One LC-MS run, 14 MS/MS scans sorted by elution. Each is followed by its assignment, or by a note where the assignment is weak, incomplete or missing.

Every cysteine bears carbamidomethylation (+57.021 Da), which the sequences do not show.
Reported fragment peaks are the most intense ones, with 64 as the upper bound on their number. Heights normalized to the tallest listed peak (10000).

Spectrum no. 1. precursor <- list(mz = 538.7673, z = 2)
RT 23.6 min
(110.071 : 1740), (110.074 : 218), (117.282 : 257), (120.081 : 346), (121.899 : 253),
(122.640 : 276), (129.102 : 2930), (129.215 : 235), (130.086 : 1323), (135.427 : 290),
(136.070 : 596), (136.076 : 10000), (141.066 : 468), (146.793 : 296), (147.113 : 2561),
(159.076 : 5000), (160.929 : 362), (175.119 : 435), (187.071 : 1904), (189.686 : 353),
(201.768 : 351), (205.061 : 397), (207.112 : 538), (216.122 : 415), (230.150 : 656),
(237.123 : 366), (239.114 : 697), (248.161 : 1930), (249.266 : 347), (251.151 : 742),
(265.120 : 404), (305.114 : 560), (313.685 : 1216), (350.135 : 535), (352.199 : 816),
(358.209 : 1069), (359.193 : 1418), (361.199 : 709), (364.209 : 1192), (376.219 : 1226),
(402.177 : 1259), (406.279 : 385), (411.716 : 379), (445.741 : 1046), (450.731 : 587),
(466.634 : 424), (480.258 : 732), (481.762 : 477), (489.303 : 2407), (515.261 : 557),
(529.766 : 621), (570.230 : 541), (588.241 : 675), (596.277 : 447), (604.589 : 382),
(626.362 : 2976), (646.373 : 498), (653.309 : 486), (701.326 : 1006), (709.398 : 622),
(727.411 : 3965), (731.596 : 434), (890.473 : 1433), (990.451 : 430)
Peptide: DAYTHIQTK - 0.90
Peak labels: [(110.071, "Imm-H"), (129.102, "y1-H2O"), (130.086, "y1-NH3"), (136.076, "Imm-Y"), (147.113, "y1"), (159.076, "a2"), (187.071, "b2"), (230.150, "y2-H2O"), (237.123, "internal-YT-CO"), (239.114, "internal-TH"), (248.161, "y2"), (251.151, "internal-HI"), (265.120, "internal-YT"), (313.685, "y5++"), (350.135, "b3"), (352.199, "internal-THI"), (358.209, "y3-H2O"), (359.193, "y3-NH3"), (364.209, "y6++"), (376.219, "y3"), (402.177, "internal-YTH"), (445.741, "y7++"), (480.258, "internal-THIQ"), (489.303, "y4"), (515.261, "internal-YTHI"), (529.766, "p-H2O++"), (570.230, "b5-H2O"), (588.241, "b5"), (626.362, "y5"), (701.326, "b6"), (709.398, "y6-H2O"), (727.411, "y6"), (890.473, "y7")]

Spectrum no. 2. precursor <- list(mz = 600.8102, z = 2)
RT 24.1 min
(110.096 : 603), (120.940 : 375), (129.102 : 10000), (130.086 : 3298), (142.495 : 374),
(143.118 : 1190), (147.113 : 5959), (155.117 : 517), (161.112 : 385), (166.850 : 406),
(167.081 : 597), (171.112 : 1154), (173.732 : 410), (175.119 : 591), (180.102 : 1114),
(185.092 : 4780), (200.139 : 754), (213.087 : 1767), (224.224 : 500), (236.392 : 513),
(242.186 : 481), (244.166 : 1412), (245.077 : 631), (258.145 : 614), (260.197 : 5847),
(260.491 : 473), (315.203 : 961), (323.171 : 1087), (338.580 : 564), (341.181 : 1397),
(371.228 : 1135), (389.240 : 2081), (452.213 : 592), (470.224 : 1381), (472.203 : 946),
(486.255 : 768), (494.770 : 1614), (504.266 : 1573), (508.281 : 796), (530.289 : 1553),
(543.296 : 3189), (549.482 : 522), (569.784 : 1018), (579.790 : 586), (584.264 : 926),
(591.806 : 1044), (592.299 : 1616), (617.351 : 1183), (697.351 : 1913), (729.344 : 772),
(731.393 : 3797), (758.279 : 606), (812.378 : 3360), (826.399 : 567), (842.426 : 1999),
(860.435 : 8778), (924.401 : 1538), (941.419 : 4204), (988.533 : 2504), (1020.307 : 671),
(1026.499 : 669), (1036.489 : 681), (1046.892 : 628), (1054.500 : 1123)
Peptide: (+26)-DAKENLDEIK - 0.90
Peak labels: [(129.102, "y1-H2O"), (130.086, "y1-NH3"), (147.113, "y1"), (185.092, "a2"), (200.139, "internal-AK"), (213.087, "b2"), (242.186, "y2-H2O"), (245.077, "internal-DE"), (258.145, "internal-KE"), (260.197, "y2"), (323.171, "b3-H2O"), (341.181, "b3"), (371.228, "y3-H2O"), (389.240, "y3"), (452.213, "b4-H2O"), (470.224, "b4"), (472.203, "internal-ENLD"), (486.255, "y4-H2O"), (494.770, "y8++"), (504.266, "y4"), (530.289, "y9++"), (584.264, "b5"), (591.806, "p-H2O++"), (592.299, "p-NH3++"), (617.351, "y5"), (697.351, "b6"), (731.393, "y6"), (812.378, "b7"), (842.426, "y7-H2O"), (860.435, "y7"), (924.401, "b8-NH3"), (941.419, "b8"), (988.533, "y8"), (1036.489, "b9-H2O"), (1054.500, "b9")]

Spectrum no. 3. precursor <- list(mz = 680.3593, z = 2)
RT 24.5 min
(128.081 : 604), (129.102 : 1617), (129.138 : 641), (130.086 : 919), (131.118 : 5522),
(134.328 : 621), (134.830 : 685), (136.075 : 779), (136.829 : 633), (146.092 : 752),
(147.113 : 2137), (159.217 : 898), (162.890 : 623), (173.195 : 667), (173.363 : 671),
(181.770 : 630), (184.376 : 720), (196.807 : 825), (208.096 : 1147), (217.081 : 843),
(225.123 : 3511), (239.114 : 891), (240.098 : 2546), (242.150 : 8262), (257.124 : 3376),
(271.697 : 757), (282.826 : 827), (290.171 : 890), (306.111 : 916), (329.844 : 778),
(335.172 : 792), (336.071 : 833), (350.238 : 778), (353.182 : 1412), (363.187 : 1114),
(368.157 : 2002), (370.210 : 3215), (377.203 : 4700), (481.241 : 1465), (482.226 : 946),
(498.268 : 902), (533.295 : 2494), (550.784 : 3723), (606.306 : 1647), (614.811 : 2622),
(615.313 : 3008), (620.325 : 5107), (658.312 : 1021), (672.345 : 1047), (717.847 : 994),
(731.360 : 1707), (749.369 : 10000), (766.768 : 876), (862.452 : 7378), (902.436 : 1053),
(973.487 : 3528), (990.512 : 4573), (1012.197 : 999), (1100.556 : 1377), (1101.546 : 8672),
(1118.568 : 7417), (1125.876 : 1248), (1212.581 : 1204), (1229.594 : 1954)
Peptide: LQQQIESGVSE(me)K - 0.90
Peak labels: [(129.102, "y1-H2O"), (130.086, "y1-NH3"), (147.113, "y1"), (217.081, "internal-ES"), (225.123, "b2-NH3"), (242.150, "b2"), (257.124, "internal-QQ"), (290.171, "y2"), (353.182, "b3-NH3"), (370.210, "b3"), (377.203, "y3"), (481.241, "b4-NH3"), (498.268, "b4"), (533.295, "y5"), (550.784, "y10-H2O++"), (614.811, "y11-H2O++"), (615.313, "y11-H2O++ isotope"), (620.325, "y6"), (731.360, "y7-H2O"), (749.369, "y7"), (862.452, "y8"), (973.487, "y9-NH3"), (990.512, "y9"), (1100.556, "y10-H2O"), (1101.546, "y10-NH3"), (1118.568, "y10"), (1229.594, "y11-NH3")]

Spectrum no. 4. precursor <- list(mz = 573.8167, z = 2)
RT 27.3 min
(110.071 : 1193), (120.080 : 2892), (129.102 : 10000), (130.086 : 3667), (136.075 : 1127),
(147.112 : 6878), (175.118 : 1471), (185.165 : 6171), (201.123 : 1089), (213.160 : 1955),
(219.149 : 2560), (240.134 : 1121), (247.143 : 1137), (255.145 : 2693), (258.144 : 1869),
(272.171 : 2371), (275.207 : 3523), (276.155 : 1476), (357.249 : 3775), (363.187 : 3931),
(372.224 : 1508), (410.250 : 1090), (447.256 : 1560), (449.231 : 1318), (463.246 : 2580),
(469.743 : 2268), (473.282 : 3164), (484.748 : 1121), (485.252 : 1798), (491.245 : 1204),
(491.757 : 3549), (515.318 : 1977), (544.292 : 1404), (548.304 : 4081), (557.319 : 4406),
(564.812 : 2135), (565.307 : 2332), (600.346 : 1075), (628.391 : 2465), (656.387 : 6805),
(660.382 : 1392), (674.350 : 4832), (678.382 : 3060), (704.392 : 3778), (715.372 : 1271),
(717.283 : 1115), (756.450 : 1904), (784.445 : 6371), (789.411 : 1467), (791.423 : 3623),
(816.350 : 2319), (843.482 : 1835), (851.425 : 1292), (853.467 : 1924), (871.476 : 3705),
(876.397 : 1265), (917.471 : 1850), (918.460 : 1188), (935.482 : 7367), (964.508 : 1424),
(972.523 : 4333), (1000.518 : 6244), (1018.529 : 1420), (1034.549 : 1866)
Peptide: (+26)-RINFVQSEK - 0.85; alternatively something unlisted - 0.15
Peak labels: [(120.080, "Imm-F"), (129.102, "y1-H2O"), (130.086, "y1-NH3"), (147.112, "y1"), (258.144, "y2-H2O"), (276.155, "y2"), (363.187, "y3"), (410.250, "b3"), (491.245, "y4"), (491.757, "b8-H2O++"), (557.319, "b4"), (564.812, "p-H2O++"), (565.307, "p-NH3++"), (628.391, "a5"), (656.387, "b5"), (756.450, "a6"), (784.445, "b6"), (843.482, "a7"), (851.425, "y7"), (853.467, "b7-H2O"), (871.476, "b7"), (964.508, "y8"), (972.523, "a8"), (1000.518, "b8")]

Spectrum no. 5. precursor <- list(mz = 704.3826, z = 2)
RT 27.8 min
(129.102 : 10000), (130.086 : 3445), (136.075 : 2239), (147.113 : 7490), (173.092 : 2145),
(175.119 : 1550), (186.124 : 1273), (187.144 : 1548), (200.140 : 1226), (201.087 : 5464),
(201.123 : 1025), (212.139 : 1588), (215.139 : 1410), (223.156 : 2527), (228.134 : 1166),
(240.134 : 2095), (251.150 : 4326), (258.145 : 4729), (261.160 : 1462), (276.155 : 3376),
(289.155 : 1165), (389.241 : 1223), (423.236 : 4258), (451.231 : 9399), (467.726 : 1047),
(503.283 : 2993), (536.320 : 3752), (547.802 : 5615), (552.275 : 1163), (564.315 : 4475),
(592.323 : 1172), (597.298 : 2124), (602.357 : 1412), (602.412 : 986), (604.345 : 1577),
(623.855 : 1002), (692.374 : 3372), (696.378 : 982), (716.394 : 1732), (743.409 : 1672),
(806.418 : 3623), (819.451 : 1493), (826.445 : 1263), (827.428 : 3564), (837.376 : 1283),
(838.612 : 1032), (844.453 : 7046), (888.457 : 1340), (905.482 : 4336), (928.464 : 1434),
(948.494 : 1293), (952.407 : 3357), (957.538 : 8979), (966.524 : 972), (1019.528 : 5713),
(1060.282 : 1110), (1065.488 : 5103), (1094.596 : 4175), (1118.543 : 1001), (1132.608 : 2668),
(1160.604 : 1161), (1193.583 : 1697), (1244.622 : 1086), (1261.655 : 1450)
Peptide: GE(me)LHIQNVNLEK - 0.90
Peak labels: [(129.102, "y1-H2O"), (130.086, "y1-NH3"), (147.113, "y1"), (173.092, "a2"), (200.140, "internal-NL-CO"), (201.087, "b2"), (223.156, "internal-LH-CO"), (228.134, "internal-NL"), (251.150, "internal-LH"), (258.145, "y2-H2O"), (276.155, "y2"), (389.241, "y3"), (423.236, "a4"), (451.231, "b4"), (503.283, "y4"), (536.320, "a5"), (547.802, "y9++"), (564.315, "b5"), (602.357, "y5"), (604.345, "y10++"), (692.374, "b6"), (716.394, "y6"), (806.418, "b7"), (826.445, "y7-H2O"), (827.428, "y7-NH3"), (844.453, "y7"), (888.457, "b8-NH3"), (905.482, "b8"), (957.538, "y8"), (1019.528, "b9"), (1094.596, "y9"), (1132.608, "b10"), (1244.622, "b11-NH3"), (1261.655, "b11")]

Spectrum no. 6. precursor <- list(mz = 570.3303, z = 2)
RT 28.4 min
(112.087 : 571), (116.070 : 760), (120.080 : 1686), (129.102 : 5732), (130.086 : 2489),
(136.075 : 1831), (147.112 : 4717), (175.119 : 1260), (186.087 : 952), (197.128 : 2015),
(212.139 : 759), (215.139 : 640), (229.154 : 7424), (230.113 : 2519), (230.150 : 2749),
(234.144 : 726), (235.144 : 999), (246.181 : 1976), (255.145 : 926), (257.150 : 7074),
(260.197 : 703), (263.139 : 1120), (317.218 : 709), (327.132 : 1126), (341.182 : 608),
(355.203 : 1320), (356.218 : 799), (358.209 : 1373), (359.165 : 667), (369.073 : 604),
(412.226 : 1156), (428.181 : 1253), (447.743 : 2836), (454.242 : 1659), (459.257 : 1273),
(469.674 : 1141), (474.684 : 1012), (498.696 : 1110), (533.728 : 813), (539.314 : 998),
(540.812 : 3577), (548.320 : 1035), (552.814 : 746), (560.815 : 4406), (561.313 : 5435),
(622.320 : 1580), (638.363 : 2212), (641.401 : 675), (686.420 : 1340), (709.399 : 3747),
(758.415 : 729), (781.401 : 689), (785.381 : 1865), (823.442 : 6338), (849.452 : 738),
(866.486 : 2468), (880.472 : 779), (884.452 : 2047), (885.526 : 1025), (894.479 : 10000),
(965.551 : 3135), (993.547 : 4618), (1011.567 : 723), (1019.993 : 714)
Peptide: (+26)-RGVDALANAVK - 0.65; alternatively something unlisted - 0.35
Peak labels: [(112.087, "Imm-R-NH3"), (129.102, "y1-H2O"), (130.086, "y1-NH3"), (147.112, "y1"), (186.087, "internal-AN"), (229.154, "y2-NH3"), (246.181, "y2"), (317.218, "y3"), (355.203, "b7++"), (412.226, "b8++"), (447.743, "b9++"), (454.242, "b4"), (638.363, "b6"), (686.420, "y7"), (709.399, "b7"), (823.442, "b8"), (866.486, "a9"), (894.479, "b9"), (965.551, "a10"), (993.547, "b10")]

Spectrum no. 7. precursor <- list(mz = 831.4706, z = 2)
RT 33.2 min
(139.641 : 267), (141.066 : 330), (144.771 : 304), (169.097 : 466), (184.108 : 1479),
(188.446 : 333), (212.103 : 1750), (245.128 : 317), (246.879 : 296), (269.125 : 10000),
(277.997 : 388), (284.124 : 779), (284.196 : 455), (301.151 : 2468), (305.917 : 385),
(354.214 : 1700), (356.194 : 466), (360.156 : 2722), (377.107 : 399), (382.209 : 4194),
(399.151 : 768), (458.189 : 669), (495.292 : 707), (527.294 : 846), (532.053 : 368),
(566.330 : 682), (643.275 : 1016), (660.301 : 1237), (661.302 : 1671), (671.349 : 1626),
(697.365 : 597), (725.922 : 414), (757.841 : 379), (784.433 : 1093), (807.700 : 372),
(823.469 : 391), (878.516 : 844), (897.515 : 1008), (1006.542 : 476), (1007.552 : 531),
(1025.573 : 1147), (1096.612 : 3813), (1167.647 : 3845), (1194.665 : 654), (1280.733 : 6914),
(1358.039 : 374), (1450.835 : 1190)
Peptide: (+26)-NAGILAAQIIGSHDKK - 0.90
Peak labels: [(141.066, "b1"), (184.108, "a2"), (212.103, "b2"), (269.125, "b3"), (284.196, "internal-GIL"), (354.214, "a4"), (382.209, "b4"), (495.292, "b5"), (527.294, "y4"), (566.330, "b6"), (671.349, "y6"), (725.922, "y14++"), (784.433, "y7"), (878.516, "b9"), (897.515, "y8"), (1025.573, "y9"), (1096.612, "y10"), (1167.647, "y11"), (1280.733, "y12"), (1450.835, "y14")]

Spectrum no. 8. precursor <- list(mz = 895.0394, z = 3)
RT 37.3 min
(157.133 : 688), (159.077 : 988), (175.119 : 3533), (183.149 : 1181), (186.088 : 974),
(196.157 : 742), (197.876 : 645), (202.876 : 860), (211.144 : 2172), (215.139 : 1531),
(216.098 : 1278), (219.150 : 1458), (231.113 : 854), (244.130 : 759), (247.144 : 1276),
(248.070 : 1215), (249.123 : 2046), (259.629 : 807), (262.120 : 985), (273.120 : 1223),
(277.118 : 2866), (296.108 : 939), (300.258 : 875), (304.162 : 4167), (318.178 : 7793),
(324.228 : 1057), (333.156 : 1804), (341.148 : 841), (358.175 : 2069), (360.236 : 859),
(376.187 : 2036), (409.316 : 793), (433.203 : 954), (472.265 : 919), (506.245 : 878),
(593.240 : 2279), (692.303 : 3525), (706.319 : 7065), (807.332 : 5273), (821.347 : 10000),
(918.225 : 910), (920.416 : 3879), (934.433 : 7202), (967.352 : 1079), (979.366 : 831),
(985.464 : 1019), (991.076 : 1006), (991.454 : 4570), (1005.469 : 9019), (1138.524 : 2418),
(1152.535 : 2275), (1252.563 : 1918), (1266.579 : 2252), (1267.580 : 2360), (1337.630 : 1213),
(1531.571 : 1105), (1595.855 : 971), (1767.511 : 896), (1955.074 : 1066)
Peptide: DKNTTCSCYESANFAIDLCDE(me)R - 0.80; alternatively DKNTTCSCYESANFAIDLCD(me)ER - 0.10
Positional isomers that this scan does not fully resolve.
Peak labels (first sequence): [(159.077, "internal-SA"), (175.119, "y1"), (186.088, "internal-AN"), (216.098, "internal-NT"), (244.130, "b2"), (248.070, "internal-CS"), (262.120, "internal-NF"), (273.120, "internal-SAN"), (318.178, "y2"), (333.156, "internal-ANF"), (341.148, "b3-NH3"), (358.175, "b3"), (433.203, "y3"), (593.240, "y4"), (706.319, "y5"), (807.332, "b7"), (821.347, "y6"), (934.433, "y7"), (967.352, "b8"), (1005.469, "y8"), (1152.535, "y9"), (1266.579, "y10"), (1267.580, "y10 isotope"), (1337.630, "y11"), (1531.571, "b13")]

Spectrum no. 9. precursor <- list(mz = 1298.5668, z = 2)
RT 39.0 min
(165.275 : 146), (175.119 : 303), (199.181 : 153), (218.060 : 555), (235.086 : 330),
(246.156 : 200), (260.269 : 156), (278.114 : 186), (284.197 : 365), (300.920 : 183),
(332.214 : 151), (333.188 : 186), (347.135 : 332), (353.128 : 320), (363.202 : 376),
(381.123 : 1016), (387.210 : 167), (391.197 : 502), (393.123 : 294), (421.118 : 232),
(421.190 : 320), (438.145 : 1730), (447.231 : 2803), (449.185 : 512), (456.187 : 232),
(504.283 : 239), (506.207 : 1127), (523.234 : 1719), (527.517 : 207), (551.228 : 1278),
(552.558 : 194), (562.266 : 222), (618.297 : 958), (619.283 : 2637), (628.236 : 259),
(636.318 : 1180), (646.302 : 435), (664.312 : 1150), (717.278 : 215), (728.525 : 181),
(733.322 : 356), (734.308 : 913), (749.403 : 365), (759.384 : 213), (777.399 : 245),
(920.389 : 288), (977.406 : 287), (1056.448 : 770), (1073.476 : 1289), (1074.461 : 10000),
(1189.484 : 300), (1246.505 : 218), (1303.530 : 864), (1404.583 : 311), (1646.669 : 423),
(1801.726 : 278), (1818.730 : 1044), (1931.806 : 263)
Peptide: CGYGILIGDQNTGGDPGWDGN(deam)GGSAR picked at isotope +1 - 0.90
Peak labels: [(175.119, "y1"), (218.060, "b2"), (246.156, "y2"), (278.114, "internal-GYG"), (284.197, "internal-GIL"), (333.188, "y3"), (353.128, "a3"), (381.123, "b3"), (391.197, "internal-GYGI"), (438.145, "b4"), (447.231, "y5"), (456.187, "internal-DPGW"), (523.234, "a5"), (551.228, "b5"), (619.283, "y7"), (628.236, "internal-PGWDGN(deam)"), (636.318, "a6"), (646.302, "b6-H2O"), (664.312, "b6"), (717.278, "y8-NH3"), (734.308, "y8"), (749.403, "a7"), (759.384, "b7-H2O"), (777.399, "b7"), (920.389, "y9"), (977.406, "y10"), (1056.448, "y11-H2O"), (1074.461, "y11"), (1189.484, "y12"), (1246.505, "y13"), (1303.530, "y14"), (1404.583, "y15"), (1646.669, "y17"), (1818.730, "y19"), (1931.806, "y20")]

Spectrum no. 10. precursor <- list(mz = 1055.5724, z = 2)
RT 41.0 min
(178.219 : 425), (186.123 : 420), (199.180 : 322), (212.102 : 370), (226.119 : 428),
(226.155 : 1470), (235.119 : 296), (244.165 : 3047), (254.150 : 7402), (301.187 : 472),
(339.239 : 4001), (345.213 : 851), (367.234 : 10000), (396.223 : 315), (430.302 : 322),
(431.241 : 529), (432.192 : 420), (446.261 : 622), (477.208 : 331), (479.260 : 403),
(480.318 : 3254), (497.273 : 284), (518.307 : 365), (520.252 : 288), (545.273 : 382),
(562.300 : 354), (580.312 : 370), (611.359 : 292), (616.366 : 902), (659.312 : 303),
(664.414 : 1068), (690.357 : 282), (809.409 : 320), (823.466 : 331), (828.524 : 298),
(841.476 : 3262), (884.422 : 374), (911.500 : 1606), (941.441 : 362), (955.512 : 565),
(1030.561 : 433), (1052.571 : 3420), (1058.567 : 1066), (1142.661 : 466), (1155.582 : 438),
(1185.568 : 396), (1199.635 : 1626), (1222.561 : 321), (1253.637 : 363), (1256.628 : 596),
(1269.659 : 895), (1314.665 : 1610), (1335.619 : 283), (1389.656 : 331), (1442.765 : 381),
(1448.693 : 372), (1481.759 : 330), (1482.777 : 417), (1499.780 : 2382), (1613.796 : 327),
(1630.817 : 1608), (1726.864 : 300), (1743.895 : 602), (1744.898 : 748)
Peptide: (+26)-GGLILMGKDFPNPQGLTTPK - 0.90
Peak labels: [(186.123, "internal-GK"), (212.102, "internal-PN"), (226.119, "internal-PQ"), (226.155, "a3"), (244.165, "y2"), (254.150, "b3"), (339.239, "a4"), (345.213, "y3"), (367.234, "b4"), (396.223, "internal-PQGL"), (432.192, "internal-MGKD"), (446.261, "y4"), (480.318, "b5"), (497.273, "internal-PQGLT"), (611.359, "b6"), (616.366, "y6"), (823.466, "y8-H2O"), (841.476, "y8"), (911.500, "b9"), (955.512, "y9"), (1052.571, "y10"), (1058.567, "b10"), (1199.635, "y11"), (1269.659, "b12"), (1314.665, "y12"), (1442.765, "y13"), (1481.759, "y14-H2O"), (1499.780, "y14"), (1613.796, "y15-NH3"), (1630.817, "y15"), (1726.864, "y16-NH3"), (1743.895, "y16"), (1744.898, "y16 isotope")]

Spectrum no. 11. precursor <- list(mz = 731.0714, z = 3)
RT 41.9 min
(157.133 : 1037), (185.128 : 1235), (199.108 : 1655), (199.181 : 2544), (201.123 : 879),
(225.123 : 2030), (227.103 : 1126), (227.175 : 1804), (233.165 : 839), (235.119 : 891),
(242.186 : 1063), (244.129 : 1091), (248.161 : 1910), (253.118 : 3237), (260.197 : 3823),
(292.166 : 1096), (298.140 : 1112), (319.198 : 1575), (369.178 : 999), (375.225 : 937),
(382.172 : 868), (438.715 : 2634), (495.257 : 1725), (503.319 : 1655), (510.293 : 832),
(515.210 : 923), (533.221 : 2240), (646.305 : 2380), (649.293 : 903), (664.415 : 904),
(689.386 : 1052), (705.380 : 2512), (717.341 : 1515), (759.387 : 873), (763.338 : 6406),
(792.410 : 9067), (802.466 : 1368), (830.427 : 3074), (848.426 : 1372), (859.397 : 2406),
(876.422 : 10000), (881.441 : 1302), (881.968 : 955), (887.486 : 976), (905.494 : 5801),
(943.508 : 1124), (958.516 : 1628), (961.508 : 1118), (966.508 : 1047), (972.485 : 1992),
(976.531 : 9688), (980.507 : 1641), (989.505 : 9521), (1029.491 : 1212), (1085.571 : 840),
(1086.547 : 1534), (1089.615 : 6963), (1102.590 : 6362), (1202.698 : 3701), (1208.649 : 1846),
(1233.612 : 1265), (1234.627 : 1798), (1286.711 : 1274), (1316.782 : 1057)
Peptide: KYNN(deam)GANLLLLAISSDKDLK - 0.80; alternatively KYN(deam)NGANLLLLAISSDKDLK - 0.15
Positional isomers that this scan does not fully resolve.
Peak labels (first sequence): [(157.133, "internal-LA-CO"), (185.128, "internal-LA"), (199.181, "internal-LL-CO"), (201.123, "internal-IS"), (227.175, "internal-LL"), (242.186, "y2-H2O"), (244.129, "internal-DK"), (260.197, "y2"), (292.166, "b2"), (375.225, "y3"), (382.172, "b7++"), (438.715, "b8++"), (495.257, "b9++"), (503.319, "y4"), (649.293, "b6"), (705.380, "y6"), (763.338, "b7"), (792.410, "y7"), (848.426, "a8"), (859.397, "b8-NH3"), (876.422, "b8"), (887.486, "y8-H2O"), (905.494, "y8"), (958.516, "y9-H2O"), (961.508, "a9"), (966.508, "b18++"), (972.485, "b9-NH3"), (976.531, "y9"), (989.505, "b9"), (1085.571, "b10-NH3"), (1089.615, "y10"), (1102.590, "b10"), (1202.698, "y11"), (1286.711, "b12")]

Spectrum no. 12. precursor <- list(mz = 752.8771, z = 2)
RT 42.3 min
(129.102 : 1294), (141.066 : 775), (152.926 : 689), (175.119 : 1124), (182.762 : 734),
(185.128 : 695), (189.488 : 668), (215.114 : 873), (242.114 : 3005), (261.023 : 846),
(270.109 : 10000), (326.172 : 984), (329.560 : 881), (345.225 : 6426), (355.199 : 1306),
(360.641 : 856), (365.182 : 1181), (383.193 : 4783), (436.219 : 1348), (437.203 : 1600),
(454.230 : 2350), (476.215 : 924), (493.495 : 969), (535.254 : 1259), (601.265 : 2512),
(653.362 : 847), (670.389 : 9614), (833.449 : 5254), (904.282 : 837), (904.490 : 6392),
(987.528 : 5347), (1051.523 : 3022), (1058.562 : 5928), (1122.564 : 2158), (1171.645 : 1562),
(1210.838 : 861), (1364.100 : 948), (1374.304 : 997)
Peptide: (+26)-ENLAM(ox)AYPLDLGR - 0.85; alternatively something unlisted - 0.15
Peak labels: [(175.119, "y1"), (185.128, "internal-LA"), (215.114, "y2-NH3"), (242.114, "a2"), (270.109, "b2"), (326.172, "internal-PLD"), (345.225, "y3"), (355.199, "a3"), (365.182, "b3-H2O"), (383.193, "b3"), (436.219, "b4-H2O"), (437.203, "b4-NH3"), (454.230, "b4"), (601.265, "b5"), (653.362, "y6-NH3"), (670.389, "y6"), (833.449, "y7"), (904.490, "y8"), (987.528, "y9-CH4SO"), (1051.523, "y9"), (1058.562, "y10-CH4SO"), (1122.564, "y10"), (1171.645, "y11-CH4SO")]

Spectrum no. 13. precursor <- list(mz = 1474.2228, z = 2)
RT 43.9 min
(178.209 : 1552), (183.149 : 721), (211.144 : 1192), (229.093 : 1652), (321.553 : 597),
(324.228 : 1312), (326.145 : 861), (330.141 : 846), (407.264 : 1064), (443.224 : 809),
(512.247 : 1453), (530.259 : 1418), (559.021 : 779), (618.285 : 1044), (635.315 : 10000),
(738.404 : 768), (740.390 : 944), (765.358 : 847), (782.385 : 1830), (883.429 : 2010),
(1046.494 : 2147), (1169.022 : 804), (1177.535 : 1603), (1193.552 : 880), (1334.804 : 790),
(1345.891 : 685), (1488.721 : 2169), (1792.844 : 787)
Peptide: SLNNTPLLTTTESSPTLMYTFPNNYK - 0.90
Peak labels: [(183.149, "internal-PL-CO"), (211.144, "internal-PL"), (229.093, "internal-NN"), (324.228, "internal-PLL"), (326.145, "internal-PNN"), (330.141, "internal-NNT"), (443.224, "internal-LNNT"), (512.247, "b5-H2O"), (530.259, "b5"), (618.285, "y5-NH3"), (635.315, "y5"), (740.390, "b7"), (765.358, "y6-NH3"), (782.385, "y6"), (883.429, "y7"), (1046.494, "y8"), (1177.535, "y9"), (1488.721, "y12")]

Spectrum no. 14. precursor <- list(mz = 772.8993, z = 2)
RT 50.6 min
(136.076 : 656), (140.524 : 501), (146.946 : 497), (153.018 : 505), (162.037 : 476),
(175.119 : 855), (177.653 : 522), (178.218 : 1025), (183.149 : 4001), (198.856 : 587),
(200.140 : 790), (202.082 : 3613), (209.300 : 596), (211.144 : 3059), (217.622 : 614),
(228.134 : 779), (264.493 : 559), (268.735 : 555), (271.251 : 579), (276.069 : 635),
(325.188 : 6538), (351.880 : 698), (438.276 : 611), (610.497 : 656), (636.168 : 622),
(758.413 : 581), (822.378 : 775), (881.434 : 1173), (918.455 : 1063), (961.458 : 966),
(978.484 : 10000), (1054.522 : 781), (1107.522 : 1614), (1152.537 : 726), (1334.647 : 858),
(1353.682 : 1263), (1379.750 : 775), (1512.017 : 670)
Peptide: (+26)-ALNIEPPFFWER - 0.85; alternatively something unlisted - 0.15
Peak labels: [(175.119, "y1"), (183.149, "a2"), (200.140, "internal-LN-CO"), (211.144, "b2"), (228.134, "internal-LN"), (325.188, "b3"), (438.276, "b4"), (881.434, "y6"), (961.458, "y7-NH3"), (978.484, "y7"), (1107.522, "y8"), (1334.647, "y10")]

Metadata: In terms of species, the sample is from Flavobacterium johnsoniae UW101. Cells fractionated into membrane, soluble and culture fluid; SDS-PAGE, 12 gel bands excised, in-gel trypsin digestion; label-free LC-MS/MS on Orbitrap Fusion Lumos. Recorded for this sample: strain: UW101; extract: SDS-PAGE gel bands, trypsin digest. The proteins underwent trypsin digestion. The data come from Orbitrap Fusion Lumos.